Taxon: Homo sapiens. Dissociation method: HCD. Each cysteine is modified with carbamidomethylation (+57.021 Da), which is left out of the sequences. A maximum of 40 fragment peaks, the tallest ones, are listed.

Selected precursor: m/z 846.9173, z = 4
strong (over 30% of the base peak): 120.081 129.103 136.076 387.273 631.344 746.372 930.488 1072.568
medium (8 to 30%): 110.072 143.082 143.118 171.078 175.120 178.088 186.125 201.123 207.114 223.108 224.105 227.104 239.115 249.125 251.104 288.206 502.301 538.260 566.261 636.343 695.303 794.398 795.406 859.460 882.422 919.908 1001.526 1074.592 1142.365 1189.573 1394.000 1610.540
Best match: YSTGKVSASFTSTAMVPETTHEAAAIDEDVLR
Conf.: 90%
Mods: none | Formula: C145H230N38O53S | Calculated mass: 3383.6191 Da | Precursor error: +6.2 ppm | Intensity explained: 73% | Bonds covered: 12 of 31 | Taxon: Homo sapiens | Measured neutral mass: 3383.640 Da | Order not fixed by the main ion series: Y1-S2, T3-V6, S7-E22
Assignments: Imm-F at 120.081, y5 at 631.344, Imm-Y at 136.076, y10 at 1072.568, y8 at 930.488, y6 at 746.372, y3 at 387.273, Imm-H at 110.072, a2 at 223.108, y7 at 859.460, y9 at 1001.526, y1 at 175.120, y4 at 502.301, internal PE at 227.104, internal PETTHE at 695.303, b6 at 636.343, b2 at 251.104, internal PETTH at 566.261, y2 at 288.206, internal FT at 249.125, internal GK at 186.125, internal AA at 143.082, internal TH at 239.115